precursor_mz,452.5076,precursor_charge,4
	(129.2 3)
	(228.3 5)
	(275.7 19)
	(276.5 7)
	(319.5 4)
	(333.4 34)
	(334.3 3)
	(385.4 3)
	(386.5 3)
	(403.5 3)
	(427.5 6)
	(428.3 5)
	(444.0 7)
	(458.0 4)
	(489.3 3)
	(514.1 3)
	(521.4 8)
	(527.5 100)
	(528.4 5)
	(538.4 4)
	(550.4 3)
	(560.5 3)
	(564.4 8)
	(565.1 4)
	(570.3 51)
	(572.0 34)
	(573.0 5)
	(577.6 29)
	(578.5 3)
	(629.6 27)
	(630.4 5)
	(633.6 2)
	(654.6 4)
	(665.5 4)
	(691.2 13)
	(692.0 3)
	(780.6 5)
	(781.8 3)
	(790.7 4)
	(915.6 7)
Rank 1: VKAKVQPYLDDFQKK - very strong, 99%
Modified residues: none | Molecular formula: C84H135N21O23 | Calculated monoisotopic mass: 1806.0040 Da | Source protein: Apolipoprotein A-I (APOA1, P02647) | Location: 117-131 | Species: Homo sapiens | Precursor neutral mass: 1806.001 Da | Specificity: one end was not made by the enzyme
Annotation:
- 527.5: y13^3+
- 570.3: y14^3+
- 333.4: y5^2+
- 572.0: b10^2+
- 577.6: y9^2+
- 629.6: b11^2+
- 275.7: y4^2+
- 691.2: y11^2+
- 427.5: b4
- 780.6: y6
- 228.3: b2
- 654.6: b6
- 458.0: b8^2+
- 665.5: y5
- 790.7: y13^2+
- 550.4: y4
- 403.5: y3
- 781.8: y6 iso1

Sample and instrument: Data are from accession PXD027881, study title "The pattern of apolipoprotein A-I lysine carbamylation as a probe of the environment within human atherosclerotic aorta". Sample from Homo sapiens. The proteins had been digested by Glu-C. How were the spectra acquired? On Orbitrap Fusion Lumos, using CID. Fragments were measured at unit resolution, so match them within 0.5 m/z.